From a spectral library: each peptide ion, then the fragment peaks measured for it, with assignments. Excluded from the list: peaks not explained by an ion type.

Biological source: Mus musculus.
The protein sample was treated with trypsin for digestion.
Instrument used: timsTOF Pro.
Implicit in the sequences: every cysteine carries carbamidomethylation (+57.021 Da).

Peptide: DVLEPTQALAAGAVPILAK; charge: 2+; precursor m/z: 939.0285
215.1005 | 7 <b2>
457.2281 | 9 <b4>
511.2839 | 18 <internal PTQAL>
541.3771 | 14 <y5>
640.4340 | 6 <y6>
702.4199 | 7 <y15-NH3++>
768.4933 | 25 <y8>
775.4554 | 8 <y16++>
783.3767 | 16 <b7>
839.5271 | 18 <y9>
854.4254 | 16 <b8>
910.5597 | 16 <y10>
1038.5297 | 9 <b10>
1219.6152 | 6 <b13-H2O>
1420.8427 | 100 <y15>
Confidence in the match: 99%

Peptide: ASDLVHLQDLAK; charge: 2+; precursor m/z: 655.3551
576.3231 | 33 <y10++>
610.8258 | 39 <y11-H2O++>
687.4053 | 100 <y6>
736.3851 | 37 <b7>
824.4536 | 63 <y7>
864.4421 | 11 <b8>
923.5197 | 27 <y8>
979.4695 | 75 <b9>
1036.6073 | 29 <y9>
1092.5696 | 17 <b10>
Confidence in the match: 99%

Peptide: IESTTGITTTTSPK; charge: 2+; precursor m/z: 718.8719
243.1346 | 29 <b2>
330.1622 | 22 <b3>
413.1961 | 17 <b4-H2O>
494.7641 | 17 <y10-H2O++>
634.3360 | 44 <y6>
735.3779 | 69 <y7>
848.4571 | 11 <y8>
905.4924 | 55 <y9>
1006.5364 | 53 <y10>
1107.5858 | 42 <y11>
1194.6202 | 100 <y12>
1323.6670 | 39 <y13>
Confidence in the match: 99%